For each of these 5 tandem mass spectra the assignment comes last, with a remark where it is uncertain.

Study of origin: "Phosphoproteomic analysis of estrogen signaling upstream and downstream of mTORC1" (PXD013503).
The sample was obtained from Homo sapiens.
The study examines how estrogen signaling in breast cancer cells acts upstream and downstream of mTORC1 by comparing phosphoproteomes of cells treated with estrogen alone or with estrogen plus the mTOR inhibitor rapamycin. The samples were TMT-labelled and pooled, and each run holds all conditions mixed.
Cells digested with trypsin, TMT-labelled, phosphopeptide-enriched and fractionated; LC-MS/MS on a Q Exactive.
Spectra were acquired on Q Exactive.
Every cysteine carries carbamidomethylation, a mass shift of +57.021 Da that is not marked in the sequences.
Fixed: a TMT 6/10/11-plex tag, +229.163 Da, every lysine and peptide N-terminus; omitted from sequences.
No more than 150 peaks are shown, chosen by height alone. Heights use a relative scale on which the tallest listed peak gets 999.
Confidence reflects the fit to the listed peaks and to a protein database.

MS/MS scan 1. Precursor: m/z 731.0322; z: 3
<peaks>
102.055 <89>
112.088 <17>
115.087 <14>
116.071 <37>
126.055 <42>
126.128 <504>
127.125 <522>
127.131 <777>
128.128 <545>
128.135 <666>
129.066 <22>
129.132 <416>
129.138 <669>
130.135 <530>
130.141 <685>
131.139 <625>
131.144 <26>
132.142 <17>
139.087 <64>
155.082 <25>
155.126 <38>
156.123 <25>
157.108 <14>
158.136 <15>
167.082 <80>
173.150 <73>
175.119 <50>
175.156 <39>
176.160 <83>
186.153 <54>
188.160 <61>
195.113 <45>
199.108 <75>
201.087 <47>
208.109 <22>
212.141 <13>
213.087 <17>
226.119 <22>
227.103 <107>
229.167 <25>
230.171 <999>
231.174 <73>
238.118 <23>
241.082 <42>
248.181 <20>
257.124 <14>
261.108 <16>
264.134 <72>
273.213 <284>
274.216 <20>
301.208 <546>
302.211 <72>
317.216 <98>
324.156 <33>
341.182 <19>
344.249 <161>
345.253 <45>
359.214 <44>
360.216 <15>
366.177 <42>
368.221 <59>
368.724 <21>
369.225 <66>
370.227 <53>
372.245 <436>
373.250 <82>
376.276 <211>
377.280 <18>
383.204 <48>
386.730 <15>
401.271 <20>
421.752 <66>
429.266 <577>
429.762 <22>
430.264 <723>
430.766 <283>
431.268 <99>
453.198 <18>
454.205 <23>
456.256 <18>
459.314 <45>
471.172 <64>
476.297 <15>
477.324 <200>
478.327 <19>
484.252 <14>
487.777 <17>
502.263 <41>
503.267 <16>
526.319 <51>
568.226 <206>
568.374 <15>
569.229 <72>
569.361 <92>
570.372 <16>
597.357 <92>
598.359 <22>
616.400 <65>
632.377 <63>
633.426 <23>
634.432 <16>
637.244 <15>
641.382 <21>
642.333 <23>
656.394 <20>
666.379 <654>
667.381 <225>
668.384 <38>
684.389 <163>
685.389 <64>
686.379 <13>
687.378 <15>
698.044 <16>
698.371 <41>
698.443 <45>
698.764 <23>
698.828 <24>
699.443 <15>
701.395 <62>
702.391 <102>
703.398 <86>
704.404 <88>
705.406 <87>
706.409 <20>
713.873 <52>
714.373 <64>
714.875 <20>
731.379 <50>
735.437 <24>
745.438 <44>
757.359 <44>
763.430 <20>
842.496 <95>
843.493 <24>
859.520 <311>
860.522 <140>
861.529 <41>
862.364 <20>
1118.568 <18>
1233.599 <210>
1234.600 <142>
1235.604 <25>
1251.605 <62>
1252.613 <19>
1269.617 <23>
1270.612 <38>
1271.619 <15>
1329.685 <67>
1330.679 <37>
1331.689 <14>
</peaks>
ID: AAGPAS(+79.97)PPEEDPERTK at M+1
Probability: 0.99
Mods: phosphorylation on S6
Molecular formula: C85[13C]8H151N22[15N]2O34P
Bond coverage: 12 of 15
Neutral mass: 2190.075 Da (M+1 peak)
Interpreted peaks:
102.055	imm E
112.088	imm R-NH3
126.128	tag reporter
127.125	tag reporter
127.131	tag reporter
128.128	tag reporter
128.135	tag reporter
129.066	int(AG)
129.132	tag reporter
129.138	tag reporter
130.135	tag reporter
130.141	tag reporter
131.139	tag reporter
131.144	tag reporter
132.142	tag reporter iso1
155.082	int(GP)
195.113	int(PP)
199.108	int(PE-CO)
213.087	int(DP)
226.119	int(AGP)
227.103	int(PE)
230.171	whole tag
231.174	whole tag iso1
273.213	a1
274.216	a1 iso1
301.208	b1
302.211	b1 iso1
317.216	y3++
324.156	int(PPE)
344.249	a2
345.253	a2 iso1
372.245	b2
373.250	b2 iso1
376.276	y1
377.280	y1 iso1
383.204	int(PER)
401.271	a3
421.752	y5-NH3++
429.266	b3
430.264	y5++
430.766	y5++ iso1
431.268	y5++ iso2
453.198	int(PPEE)
459.314	y2-H2O
471.172	int(PEED)
477.324	y2
478.327	y2 iso1
484.252	int(PERT)
487.777	y6++
526.319	b4
568.226	int(PPEED)
569.229	int(PPEED) iso1
569.361	a5
570.372	a5 iso1
597.357	b5
598.359	b5 iso1
616.400	y3-NH3
633.426	y3
634.432	y3 iso1
666.379	b6-H3PO4
667.381	b6-H3PO4 iso1
668.384	b6-H3PO4 iso2
698.044	precursor-H3PO4+++
698.371	precursor-H3PO4+++ iso1
713.873	y10++
714.373	y10++ iso1
714.875	y10++ iso2
745.438	y4-NH3
763.430	b7-H3PO4
842.496	y5-NH3
843.493	y5-NH3 iso1
859.520	y5
860.522	y5 iso1
861.529	y5 iso2
1118.568	b10-H3PO4
1233.599	b11-H3PO4
1234.600	b11-H3PO4 iso1
1235.604	b11-H3PO4 iso2
1329.685	y9
1330.679	y9 iso1
1331.689	y9 iso2

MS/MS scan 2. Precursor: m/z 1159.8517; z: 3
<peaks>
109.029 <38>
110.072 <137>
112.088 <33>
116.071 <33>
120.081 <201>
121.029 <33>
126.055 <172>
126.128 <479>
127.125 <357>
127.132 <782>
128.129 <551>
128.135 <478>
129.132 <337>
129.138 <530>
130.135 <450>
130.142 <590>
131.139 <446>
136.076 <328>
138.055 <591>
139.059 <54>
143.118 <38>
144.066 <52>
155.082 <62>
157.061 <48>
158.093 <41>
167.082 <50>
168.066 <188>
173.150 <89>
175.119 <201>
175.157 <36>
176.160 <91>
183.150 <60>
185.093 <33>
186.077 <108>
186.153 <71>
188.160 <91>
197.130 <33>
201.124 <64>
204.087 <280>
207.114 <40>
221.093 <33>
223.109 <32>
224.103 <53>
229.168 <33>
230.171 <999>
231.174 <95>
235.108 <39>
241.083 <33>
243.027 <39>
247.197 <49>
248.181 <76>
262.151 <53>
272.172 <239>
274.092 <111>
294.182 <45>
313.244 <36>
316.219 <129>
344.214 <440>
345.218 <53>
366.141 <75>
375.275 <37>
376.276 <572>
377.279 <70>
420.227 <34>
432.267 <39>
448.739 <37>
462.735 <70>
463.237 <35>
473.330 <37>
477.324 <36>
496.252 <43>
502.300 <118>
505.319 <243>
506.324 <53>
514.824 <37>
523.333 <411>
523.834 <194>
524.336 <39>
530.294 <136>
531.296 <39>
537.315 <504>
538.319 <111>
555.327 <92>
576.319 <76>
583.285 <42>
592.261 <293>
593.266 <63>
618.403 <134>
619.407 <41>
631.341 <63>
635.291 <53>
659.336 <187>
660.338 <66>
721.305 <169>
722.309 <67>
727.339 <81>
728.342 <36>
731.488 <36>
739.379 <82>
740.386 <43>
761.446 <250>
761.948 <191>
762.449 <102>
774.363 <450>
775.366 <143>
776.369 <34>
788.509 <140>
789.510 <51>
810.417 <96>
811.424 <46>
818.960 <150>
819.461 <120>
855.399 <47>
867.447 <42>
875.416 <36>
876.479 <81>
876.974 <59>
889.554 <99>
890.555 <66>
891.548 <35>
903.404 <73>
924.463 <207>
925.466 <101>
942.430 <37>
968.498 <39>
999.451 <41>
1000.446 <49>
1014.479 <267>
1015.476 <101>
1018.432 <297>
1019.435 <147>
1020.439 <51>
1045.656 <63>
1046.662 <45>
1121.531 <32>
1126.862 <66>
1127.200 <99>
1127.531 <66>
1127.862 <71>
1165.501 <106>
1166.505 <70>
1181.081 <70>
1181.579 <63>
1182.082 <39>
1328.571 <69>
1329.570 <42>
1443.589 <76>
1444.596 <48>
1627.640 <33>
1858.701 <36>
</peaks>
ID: no peptide assigned
Neutral mass: 3476.533 Da

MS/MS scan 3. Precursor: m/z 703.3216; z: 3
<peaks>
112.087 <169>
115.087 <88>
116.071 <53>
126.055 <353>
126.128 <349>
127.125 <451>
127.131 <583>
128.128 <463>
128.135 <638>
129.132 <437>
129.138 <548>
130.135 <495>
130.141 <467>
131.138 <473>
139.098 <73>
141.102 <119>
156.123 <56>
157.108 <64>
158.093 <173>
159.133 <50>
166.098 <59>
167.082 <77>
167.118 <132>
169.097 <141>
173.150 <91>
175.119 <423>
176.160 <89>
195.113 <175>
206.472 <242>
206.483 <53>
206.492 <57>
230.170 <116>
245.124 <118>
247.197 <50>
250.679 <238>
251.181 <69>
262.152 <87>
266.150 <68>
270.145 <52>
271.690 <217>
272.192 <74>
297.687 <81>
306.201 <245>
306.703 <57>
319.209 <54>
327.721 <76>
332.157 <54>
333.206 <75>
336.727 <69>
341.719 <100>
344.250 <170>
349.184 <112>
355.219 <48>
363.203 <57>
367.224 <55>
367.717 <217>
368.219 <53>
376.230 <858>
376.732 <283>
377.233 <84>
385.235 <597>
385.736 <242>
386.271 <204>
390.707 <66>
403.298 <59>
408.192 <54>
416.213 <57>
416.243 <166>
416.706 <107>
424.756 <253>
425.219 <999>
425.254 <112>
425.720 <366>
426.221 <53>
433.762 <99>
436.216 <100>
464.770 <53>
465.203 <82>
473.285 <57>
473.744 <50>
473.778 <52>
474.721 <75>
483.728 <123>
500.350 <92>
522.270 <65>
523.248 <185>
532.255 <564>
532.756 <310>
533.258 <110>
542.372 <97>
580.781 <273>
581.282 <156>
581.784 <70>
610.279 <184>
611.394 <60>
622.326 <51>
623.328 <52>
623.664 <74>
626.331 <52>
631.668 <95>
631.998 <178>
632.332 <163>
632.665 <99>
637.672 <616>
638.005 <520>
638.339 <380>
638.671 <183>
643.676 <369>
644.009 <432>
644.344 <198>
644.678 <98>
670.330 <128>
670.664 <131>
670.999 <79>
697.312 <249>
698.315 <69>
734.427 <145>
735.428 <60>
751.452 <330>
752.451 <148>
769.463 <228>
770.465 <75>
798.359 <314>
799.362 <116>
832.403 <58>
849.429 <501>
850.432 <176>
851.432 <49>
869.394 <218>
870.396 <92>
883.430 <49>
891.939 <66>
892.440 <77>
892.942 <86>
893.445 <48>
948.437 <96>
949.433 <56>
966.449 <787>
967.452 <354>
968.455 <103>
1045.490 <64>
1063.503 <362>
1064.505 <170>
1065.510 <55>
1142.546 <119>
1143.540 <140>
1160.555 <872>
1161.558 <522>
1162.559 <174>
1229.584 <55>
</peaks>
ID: none found
Neutral mass: 2106.943 Da

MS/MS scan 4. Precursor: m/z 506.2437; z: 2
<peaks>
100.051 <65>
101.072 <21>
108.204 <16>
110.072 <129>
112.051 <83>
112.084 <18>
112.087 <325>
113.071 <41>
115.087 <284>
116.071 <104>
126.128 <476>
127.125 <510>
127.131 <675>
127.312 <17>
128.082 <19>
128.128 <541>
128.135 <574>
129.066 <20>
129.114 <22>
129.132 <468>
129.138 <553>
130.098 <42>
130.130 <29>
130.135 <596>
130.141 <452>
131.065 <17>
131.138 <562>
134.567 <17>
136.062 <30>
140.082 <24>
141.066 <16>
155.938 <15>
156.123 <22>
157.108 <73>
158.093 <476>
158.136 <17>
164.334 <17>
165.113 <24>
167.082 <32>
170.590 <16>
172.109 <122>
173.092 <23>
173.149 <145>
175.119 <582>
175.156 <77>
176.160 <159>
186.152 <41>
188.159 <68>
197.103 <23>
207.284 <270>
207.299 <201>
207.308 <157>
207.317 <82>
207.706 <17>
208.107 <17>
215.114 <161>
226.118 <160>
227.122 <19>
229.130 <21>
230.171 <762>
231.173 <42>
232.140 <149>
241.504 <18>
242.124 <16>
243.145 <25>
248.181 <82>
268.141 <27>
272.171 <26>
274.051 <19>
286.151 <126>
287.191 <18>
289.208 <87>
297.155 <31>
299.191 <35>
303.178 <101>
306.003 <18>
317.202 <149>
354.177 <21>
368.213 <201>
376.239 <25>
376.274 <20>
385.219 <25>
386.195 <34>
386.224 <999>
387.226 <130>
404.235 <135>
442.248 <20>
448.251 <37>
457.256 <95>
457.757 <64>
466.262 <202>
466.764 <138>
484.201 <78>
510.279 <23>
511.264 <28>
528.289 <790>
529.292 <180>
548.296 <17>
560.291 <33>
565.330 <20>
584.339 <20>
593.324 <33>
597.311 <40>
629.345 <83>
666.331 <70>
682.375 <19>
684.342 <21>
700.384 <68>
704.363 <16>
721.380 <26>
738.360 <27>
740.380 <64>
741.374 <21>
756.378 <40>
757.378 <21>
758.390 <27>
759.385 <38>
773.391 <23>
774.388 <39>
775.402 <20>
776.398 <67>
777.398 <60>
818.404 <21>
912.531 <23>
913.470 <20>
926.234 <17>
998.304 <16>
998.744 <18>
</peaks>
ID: SS(+79.97)PQAGR
Probability: 0.99
Mods: phosphorylation on S2
Molecular formula: C35[13C]4H68N12[15N]O16P
Bond coverage: 5 of 6
Neutral mass: 1010.473 Da
Interpreted peaks:
101.072	imm Q
112.087	imm R-NH3
126.128	tag reporter
127.125	tag reporter
127.131	tag reporter
128.128	tag reporter
128.135	tag reporter
129.066	int(AG)
129.114	imm R
129.132	tag reporter
129.138	tag reporter
130.130	tag reporter
130.135	tag reporter
130.141	tag reporter
131.138	tag reporter
157.108	y1-H2O
158.093	y1-NH3
175.119	y1
215.114	y2-NH3
226.118	int(PQ)
227.122	int(PQ) iso1
230.171	whole tag
231.173	whole tag iso1
232.140	y2
286.151	y3-NH3
289.208	a1
297.155	int(PQA)
303.178	y3
317.202	b1
354.177	int(PQAG)
386.224	b2-H3PO4
387.226	b2-H3PO4 iso1
457.256	precursor-H3PO4++
457.757	precursor-H3PO4++ iso1
484.201	b2
511.264	y5-NH3
528.289	y5
529.292	y5 iso1
597.311	y6-H3PO4
682.375	b5-H3PO4

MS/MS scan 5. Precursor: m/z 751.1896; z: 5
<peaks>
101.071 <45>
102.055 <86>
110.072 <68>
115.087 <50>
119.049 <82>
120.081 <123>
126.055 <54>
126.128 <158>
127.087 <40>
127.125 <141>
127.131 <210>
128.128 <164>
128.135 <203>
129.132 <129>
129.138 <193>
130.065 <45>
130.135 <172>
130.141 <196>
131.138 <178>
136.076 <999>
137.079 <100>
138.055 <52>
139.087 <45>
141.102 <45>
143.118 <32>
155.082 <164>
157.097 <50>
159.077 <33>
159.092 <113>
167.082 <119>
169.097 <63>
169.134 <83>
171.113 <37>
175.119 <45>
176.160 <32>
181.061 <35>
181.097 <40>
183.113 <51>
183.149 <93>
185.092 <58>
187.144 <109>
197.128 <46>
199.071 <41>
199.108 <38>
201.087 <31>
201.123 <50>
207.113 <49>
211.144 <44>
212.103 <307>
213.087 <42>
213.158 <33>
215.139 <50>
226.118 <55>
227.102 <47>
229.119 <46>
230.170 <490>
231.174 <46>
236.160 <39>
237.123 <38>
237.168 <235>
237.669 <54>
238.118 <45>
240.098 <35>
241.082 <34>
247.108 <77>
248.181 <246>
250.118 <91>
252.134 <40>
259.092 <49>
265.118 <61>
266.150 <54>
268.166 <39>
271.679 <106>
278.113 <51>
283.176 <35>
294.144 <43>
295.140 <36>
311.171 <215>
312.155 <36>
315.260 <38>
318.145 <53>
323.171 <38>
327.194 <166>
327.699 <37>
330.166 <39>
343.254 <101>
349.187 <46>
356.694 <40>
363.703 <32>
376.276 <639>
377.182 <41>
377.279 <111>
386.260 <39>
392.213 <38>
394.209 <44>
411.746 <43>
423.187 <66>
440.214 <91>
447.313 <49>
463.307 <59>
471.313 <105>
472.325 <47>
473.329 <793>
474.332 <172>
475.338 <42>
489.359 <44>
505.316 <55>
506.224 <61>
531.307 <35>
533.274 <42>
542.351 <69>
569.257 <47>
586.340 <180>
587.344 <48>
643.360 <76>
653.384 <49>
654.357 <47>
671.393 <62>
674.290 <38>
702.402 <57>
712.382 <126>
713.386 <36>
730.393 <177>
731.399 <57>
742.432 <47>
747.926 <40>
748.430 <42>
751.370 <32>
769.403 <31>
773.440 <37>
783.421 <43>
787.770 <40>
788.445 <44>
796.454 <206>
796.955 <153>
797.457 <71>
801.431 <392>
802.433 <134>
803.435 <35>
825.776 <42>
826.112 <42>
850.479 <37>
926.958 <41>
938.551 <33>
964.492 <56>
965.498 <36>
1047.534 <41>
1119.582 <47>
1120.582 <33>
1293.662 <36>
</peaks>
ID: unassigned
Neutral mass: 3750.912 Da